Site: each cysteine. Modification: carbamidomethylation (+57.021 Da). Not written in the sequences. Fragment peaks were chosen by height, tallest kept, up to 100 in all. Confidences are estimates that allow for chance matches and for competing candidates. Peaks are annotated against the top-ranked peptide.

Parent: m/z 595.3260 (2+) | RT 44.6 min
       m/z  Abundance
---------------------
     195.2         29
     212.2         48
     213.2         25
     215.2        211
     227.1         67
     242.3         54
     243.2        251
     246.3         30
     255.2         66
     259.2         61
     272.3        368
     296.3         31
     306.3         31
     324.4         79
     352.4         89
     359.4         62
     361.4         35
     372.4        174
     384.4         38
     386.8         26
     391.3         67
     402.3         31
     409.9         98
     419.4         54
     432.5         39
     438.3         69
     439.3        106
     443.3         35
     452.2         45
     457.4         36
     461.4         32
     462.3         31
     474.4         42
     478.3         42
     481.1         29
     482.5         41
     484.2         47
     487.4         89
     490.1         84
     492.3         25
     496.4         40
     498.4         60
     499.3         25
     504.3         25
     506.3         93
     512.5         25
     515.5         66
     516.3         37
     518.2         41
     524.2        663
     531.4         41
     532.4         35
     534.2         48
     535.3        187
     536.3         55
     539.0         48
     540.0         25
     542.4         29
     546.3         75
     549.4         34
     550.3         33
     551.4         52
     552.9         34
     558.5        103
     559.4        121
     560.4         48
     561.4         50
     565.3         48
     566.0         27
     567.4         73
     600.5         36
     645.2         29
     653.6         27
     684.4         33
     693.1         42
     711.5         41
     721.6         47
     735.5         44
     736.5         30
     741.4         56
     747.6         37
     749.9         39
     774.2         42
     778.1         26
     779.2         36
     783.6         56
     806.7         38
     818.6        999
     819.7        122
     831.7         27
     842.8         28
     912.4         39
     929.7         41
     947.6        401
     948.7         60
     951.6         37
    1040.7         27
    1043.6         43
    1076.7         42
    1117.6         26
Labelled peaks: 246.3 [y2 +VK], 359.4 [y3 +L], 487.4 [y4 +Q], 558.5 [y5 +A], 818.6 [y7 +PY], 409.9 [y7++], 947.6 [y8 +E], 1076.7 [y9 +E], 243.2 [b2 +LE], 372.4 [b3 +E], 1043.6 [b9], 215.2 [a2], 819.7 [y7 iso1], 948.7 [y8 iso1]
Best match: LEEPYAQLVK [99%]
PTMs: none | Formula: C55H88N12O17 | Theoretical neutral mass: 1188.6390 Da | Mass error: -1.3 ppm | Share of listed intensity explained: 35% | Bonds covered: 8 of 9 | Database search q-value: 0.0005 | From protein: Dosage compensation regulator mle (mle, P24785) | Protein's organism: Drosophila melanogaster

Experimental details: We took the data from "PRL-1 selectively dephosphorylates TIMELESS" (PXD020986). Sample organism: Drosophila melanogaster. The enzyme used for digestion was trypsin. The spectra come from LTQ Orbitrap Elite, and fragmentation was by CID. Fragment masses are of low resolution, good to about 0.5 m/z.